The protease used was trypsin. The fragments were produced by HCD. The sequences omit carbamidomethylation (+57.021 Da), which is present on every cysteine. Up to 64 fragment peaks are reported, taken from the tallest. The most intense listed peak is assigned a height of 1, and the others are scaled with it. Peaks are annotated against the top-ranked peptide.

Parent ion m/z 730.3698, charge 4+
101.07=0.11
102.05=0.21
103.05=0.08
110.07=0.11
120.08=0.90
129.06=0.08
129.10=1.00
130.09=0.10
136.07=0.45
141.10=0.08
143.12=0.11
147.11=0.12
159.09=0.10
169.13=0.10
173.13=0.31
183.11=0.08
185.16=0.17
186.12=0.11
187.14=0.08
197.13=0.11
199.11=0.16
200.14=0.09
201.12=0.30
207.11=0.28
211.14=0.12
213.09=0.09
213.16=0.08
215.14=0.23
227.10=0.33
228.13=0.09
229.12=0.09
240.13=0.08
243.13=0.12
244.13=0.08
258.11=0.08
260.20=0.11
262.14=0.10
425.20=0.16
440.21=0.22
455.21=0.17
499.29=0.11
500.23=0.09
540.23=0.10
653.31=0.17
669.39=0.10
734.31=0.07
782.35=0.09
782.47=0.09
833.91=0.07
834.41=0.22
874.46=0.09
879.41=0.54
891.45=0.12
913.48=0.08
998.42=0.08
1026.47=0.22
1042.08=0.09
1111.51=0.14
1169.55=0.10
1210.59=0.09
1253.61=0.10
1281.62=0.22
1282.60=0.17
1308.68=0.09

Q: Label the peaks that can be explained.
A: 147.11: y1, 262.14: y2, 425.20: y3, 540.23: y4, 653.31: y5, 782.35: y6, 879.41: y7, 440.21: y7 2+, 1026.47: y8, 734.31: b7, 998.42: b9, 1111.51: b10, 1281.62: b12, 833.91: b15 2+, 129.10: y1-H2O, 130.09: y1-NH3, 244.13: y2-H2O, 207.11: a2, 1253.61: a12, 455.21: int(PEID), 499.29: int(IKEQ), 101.07: imm(Q), 102.05: imm(E), 120.08: imm(F), 136.07: imm(Y)

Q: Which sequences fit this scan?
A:
1) SFDGRGNYTLGIKEQLIFPEIDYDK [confident, 99%]

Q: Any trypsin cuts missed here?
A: Cleavage did not occur after R5 and K13; the total is 2.

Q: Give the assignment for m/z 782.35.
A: m/z 782.35 is assigned as y6, that is, the last 6 residues (EIDYDK), charge 1+.